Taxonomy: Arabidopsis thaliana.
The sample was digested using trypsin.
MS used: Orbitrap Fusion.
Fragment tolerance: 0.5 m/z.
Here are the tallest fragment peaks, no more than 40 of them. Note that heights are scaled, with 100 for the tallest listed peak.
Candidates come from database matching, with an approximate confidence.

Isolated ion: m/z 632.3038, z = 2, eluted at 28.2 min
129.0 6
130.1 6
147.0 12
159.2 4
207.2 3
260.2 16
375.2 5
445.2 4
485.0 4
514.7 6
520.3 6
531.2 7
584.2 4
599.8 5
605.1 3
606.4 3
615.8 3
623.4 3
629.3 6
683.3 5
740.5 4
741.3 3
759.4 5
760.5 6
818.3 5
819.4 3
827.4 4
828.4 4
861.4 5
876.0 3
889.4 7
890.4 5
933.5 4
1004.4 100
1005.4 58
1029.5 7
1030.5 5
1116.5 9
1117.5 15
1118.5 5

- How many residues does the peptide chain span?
  Residue count: 11.

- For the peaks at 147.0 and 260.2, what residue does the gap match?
  For a gap of 113.2, the match is leucine or isoleucine (L/I), with residue mass 113.1.

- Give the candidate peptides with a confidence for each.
  * SVNRGDMEDIK | 99%

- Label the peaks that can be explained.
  [(129.0, "y1-H2O"), (147.0, "y1"), (159.2, "a2"), (260.2, "y2"), (375.2, "y3"), (623.4, "p-H2O²⁺"), (629.3, "b6"), (760.5, "b7"), (861.4, "a8"), (889.4, "b8"), (1004.4, "b9"), (1005.4, "b9 13C"), (1117.5, "b10"), (1118.5, "b10 13C")]

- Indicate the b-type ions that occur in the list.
  b6, b7, b8, b9 and b10.

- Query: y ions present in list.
  y1, y2 and y3.

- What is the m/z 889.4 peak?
  Ion b8 is the peak at m/z 889.4: the first 8 residues (SVNRGDME), charge 1+.